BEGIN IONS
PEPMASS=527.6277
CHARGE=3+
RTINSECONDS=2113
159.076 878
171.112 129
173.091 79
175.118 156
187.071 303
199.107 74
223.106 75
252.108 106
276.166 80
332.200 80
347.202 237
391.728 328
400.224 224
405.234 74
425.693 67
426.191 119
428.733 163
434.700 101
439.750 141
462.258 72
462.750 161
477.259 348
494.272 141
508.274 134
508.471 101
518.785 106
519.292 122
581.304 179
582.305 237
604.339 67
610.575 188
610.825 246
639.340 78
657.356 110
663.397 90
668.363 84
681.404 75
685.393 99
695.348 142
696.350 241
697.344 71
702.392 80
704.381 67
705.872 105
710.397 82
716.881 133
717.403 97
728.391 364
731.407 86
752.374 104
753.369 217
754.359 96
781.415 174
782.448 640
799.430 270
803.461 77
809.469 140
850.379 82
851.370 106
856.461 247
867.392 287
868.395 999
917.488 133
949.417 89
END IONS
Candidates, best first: {"KPLSSGSAAPQRPIAT": 0.90}
PTMs: none; Calculated monoisotopic mass: 1579.8682 Da; Bond coverage: 6 of 15; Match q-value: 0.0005; Termini: one end was not made by the enzyme; Residues the ladder does not order: K1-S7, Q11-P13, I14-A15
Fragment annotation: [(173.091, "y2-H2O"), (391.728, "y7 2+"), (400.224, "b9 2+"), (582.305, "b12-NH3 2+"), (639.340, "b13 2+"), (657.356, "b7"), (668.363, "y6-NH3"), (685.393, "y6"), (728.391, "b8"), (731.407, "b15 2+"), (781.415, "b9-H2O"), (782.448, "y7"), (799.430, "b9")]

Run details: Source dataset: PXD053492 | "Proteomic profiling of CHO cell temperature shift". The sample was taken from Cricetulus griseus. The sample: strain: CHO-K1 (monoclonal antibody producing); material: cells; medium: SFM-II; treatment: temperature shift to 31 °C. Proteolytic enzyme: trypsin. The mass spectrometer used was Orbitrap Eclipse, with HCD as the fragmentation method.